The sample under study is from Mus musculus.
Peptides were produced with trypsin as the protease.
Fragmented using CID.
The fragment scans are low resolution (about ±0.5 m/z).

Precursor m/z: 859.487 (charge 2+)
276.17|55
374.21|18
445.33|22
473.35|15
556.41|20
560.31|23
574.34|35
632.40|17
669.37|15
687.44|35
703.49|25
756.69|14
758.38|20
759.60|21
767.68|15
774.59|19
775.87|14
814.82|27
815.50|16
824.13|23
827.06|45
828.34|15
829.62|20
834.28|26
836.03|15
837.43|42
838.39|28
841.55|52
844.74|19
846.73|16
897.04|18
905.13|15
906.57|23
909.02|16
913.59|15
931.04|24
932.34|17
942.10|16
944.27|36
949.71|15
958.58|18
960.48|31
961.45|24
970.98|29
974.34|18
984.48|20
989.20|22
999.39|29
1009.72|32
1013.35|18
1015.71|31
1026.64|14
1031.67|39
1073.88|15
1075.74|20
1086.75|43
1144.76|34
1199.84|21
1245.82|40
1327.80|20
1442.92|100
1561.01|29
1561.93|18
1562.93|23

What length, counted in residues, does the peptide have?
Its length is 14 residues.

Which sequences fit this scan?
{"(+229.16)-GSVTISLQALQDTR": "99%"}

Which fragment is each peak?
- 276.17: y2
- 374.21: b2 or y3-NH3
- 445.33: a3
- 473.35: b3
- 556.41: b4-H2O
- 574.34: b4
- 632.40: y5
- 687.44: b5
- 703.49: y6
- 756.69: b6-H2O
- 774.59: b6
- 1015.71: b8
- 1031.67: y9
- 1086.75: b9
- 1144.76: y10
- 1199.84: b10
- 1245.82: y11
- 1327.80: b11 or y12-NH3
- 1442.92: b12

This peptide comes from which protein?
Leucyl-cystinyl aminopeptidase (Lnpep, Q8C129), residues 192 to 205.

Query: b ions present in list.
b3, b4, b5, b6, b8, b9, b10 and b12.